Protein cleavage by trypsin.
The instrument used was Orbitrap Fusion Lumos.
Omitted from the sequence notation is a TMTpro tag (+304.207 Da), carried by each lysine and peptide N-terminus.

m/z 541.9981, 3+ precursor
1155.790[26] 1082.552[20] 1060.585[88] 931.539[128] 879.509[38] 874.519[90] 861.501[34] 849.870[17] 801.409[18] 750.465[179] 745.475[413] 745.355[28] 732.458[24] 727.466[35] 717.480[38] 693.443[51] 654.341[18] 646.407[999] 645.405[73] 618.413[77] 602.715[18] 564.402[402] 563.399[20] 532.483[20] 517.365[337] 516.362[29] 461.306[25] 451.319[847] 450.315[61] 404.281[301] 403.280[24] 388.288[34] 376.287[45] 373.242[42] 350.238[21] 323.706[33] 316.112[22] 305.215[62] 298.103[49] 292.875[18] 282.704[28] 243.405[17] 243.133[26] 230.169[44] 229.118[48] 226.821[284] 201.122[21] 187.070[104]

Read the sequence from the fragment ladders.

The neutral mass is 1622.972 Da for the 3+ precursor at m/z 541.9981.

y-ion series, C-terminus onward, starting at 19.018 (water plus a proton):
y1 451.319: +432.301 = K(+304.21)
y2 564.402: +113.083 = L/I
y3 693.443: +129.041 = E
y4 750.465: +57.022 = G
y5 879.509: +129.044 = E
Gap between the last y ion and the whole peptide (MH+): 744.47 = a stretch that the mass alone does not identify

Starting from a proton (1.007), the b series reads from the N-terminus:
b1 404.281: +403.274 = V with the terminal +304.21
b2 517.365: +113.084 = L/I
b3 646.407: +129.042 = E
b4 745.475: +99.068 = V
b5 874.519: +129.044 = E
b6 931.539: +57.020 = G
b7 1060.585: +129.046 = E
Step from the last b ion to MH+ less water: 545.38 = a gap that could be K(+304.21) + L/I

So the match is VLEVEGELK, and its mass works out to 1622.974 Da. The steps do not tell L from I, so the letters chosen there are not shown by the ladders.

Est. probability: 0.99
What each peak is: 646.407 [b3] | 451.319 [y1] | 745.475 [b4] | 564.402 [y2] | 517.365 [b2] | 404.281 [b1] | 750.465 [y4] | 931.539 [b6] | 187.070 [int EG] | 874.519 [b5] | 1060.585 [b7] | 618.413 [a3] | 305.215 [whole tag] | 693.443 [y3] | 298.103 [int EGE-18] | 229.118 [int EV] | 376.287 [a1] | 717.480 [a4] | 879.509 [y5] | 727.466 [b4-18] | 861.501 [y5-18] | 282.704 [y2^2] | 243.133 [int LE] | 732.458 [y4-18] | 316.112 [int EGE] | 201.122 [int EV-28]